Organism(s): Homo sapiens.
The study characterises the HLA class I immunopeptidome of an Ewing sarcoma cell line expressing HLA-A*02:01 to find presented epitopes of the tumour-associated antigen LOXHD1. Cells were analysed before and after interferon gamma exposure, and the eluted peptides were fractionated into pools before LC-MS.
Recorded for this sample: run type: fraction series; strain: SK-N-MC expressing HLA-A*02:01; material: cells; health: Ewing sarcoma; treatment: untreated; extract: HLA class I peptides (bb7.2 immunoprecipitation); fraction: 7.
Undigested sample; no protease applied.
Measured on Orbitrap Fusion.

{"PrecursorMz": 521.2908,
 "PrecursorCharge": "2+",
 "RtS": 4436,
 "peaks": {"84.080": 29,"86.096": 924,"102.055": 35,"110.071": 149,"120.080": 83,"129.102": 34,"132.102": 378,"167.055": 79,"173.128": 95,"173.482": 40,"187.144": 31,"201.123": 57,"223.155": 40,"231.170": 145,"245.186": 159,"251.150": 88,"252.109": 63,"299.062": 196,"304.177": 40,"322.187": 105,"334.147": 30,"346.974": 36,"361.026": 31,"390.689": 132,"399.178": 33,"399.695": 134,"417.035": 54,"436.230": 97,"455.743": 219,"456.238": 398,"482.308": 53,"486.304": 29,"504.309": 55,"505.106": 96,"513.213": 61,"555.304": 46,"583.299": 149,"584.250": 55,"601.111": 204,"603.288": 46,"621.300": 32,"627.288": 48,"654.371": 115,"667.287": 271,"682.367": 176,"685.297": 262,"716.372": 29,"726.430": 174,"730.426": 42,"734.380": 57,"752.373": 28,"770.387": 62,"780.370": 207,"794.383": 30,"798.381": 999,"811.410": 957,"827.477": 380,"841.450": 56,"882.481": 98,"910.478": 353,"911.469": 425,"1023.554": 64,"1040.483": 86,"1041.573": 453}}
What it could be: {"AIHNFVEVL": "confident"}
Molecular formula: C49H76N12O13
Explained intensity: 45%
Protein's organism: Homo sapiens
Measured neutral mass: 1040.567 Da
Order not fixed by the main ion series: A1-H3
Fragment assignments: 132.102 -> y1, 231.170 -> y2, 322.187 -> b3, 436.230 -> b4, 583.299 -> b5, 682.367 -> b6, 811.410 -> b7, 910.478 -> b8, 455.743 -> b8²⁺, 304.177 -> b3-H2O, 794.383 -> b7-NH3, 555.304 -> a5, 654.371 -> a6, 882.481 -> a8, 1041.573 -> p, 399.178 -> int. HNF, 86.096 -> L/I immonium, 102.055 -> E immonium, 110.071 -> H immonium, 120.080 -> F immonium